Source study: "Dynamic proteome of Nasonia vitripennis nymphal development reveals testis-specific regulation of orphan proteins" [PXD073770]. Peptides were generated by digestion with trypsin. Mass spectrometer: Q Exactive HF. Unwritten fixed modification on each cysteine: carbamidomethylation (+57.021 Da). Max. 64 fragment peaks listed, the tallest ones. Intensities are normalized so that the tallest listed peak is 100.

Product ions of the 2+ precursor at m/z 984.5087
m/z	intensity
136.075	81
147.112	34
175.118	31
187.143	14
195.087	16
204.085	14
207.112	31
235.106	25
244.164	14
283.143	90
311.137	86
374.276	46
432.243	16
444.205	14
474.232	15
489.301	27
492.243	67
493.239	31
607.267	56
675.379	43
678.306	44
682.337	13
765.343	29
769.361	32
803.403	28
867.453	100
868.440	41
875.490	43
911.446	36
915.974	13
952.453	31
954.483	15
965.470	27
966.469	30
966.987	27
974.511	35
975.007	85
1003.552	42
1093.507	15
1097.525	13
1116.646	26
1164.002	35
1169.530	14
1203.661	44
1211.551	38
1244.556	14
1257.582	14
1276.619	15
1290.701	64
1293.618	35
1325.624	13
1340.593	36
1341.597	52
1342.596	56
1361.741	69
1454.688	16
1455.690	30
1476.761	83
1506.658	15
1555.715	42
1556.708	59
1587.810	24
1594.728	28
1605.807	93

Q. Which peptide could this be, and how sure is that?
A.
  AYKEDASSLQSLWDKVK 99%

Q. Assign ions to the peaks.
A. 136.075 [Y immonium] | 147.112 [y1] | 207.112 [a2] | 235.106 [b2] | 374.276 [y3] | 444.205 [int. KEDA] | 474.232 [b4-H2O] | 489.301 [y4] | 492.243 [b4] | 607.267 [b5] | 675.379 [y5] | 678.306 [b6] | 765.343 [b7] | 803.403 [y14(2+)] | 867.453 [y15(2+)] | 875.490 [y7] | 911.446 [b16(2+)] | 1003.552 [y8] | 1093.507 [b10] | 1116.646 [y9] | 1203.661 [y10] | 1276.619 [b12-NH3] | 1290.701 [y11] | 1293.618 [b12] | 1361.741 [y12] | 1476.761 [y13] | 1587.810 [y14-H2O] | 1594.728 [b14] | 1605.807 [y14]

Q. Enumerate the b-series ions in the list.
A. b2, b4, b5, b6, b7, b10, b12, b14 and b16.

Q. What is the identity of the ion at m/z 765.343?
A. Assignment for m/z 765.343: b7, i.e. the first 7 residues (AYKEDAS), charge 1+.

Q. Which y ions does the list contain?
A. y1, y3, y4, y5, y7, y8, y9, y10, y11, y12, y13, y14 and y15.

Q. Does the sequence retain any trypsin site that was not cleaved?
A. 2 found, after K3 and K15.